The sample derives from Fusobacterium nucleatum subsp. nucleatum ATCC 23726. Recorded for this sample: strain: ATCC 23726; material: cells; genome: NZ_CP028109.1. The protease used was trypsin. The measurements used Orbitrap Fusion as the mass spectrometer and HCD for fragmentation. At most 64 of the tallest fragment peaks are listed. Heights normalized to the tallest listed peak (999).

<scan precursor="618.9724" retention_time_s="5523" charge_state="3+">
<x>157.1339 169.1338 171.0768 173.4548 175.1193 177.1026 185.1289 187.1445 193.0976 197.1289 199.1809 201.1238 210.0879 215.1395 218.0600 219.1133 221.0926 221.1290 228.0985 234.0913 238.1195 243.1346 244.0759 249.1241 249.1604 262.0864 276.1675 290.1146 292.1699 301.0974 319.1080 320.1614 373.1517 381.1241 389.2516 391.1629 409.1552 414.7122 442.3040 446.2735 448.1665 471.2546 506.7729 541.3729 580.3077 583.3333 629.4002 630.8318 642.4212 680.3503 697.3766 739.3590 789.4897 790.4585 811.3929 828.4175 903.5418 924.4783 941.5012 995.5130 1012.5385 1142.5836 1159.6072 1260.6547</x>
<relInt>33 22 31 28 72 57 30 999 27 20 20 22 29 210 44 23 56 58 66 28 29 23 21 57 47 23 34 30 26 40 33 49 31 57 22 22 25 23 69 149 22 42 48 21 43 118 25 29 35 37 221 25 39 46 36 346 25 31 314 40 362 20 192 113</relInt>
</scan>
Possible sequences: {"TLYGC(cam)TFALMNHGLTR": "99%"}
PTMs: carbamidomethylation on C5; Monoisotopic mass: 1853.8917 Da; Mass error: +2.0 ppm; Bonds covered: 13 of 15; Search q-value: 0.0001; From protein: L-methionine gamma-lyase (FN1419, Q8RDT4); Position in protein: 109-124; Order taken from the database: T1-L2, G4-C5
What each peak is: 157.1339 (int(AL-CO)); 175.1193 (y1); 185.1289 (int(AL)); 187.1445 (a2); 193.0976 (int(YG-CO)); 197.1289 (b2-H2O); 215.1395 (b2); 218.0600 (int(GC(cam))); 219.1133 (int(FA)); 221.0926 (int(YG)); 221.1290 (int(TF-CO)); 234.0913 (int(C(cam)T-CO)); 244.0759 (int(C(cam)T-H2O)); 249.1241 (int(TF)); 262.0864 (int(C(cam)T)); 276.1675 (y2); 292.1699 (y5++); 301.0974 (int(GC(cam)T-H2O)); 319.1080 (int(GC(cam)T)); 320.1614 (int(TFA)); 381.1241 (int(YGC(cam))); 389.2516 (y3); 409.1552 (int(C(cam)TF)); 414.7122 (y7++); 446.2735 (y4); 471.2546 (y8++); 506.7729 (y9++); 580.3077 (y10++); 583.3333 (y5); 630.8318 (y11++); 680.3503 (y6-NH3); 697.3766 (y6); 739.3590 (y13++); 811.3929 (y7-NH3); 828.4175 (y7); 924.4783 (y8-NH3); 941.5012 (y8); 995.5130 (y9-NH3); 1012.5385 (y9); 1142.5836 (y10-NH3); 1159.6072 (y10); 1260.6547 (y11)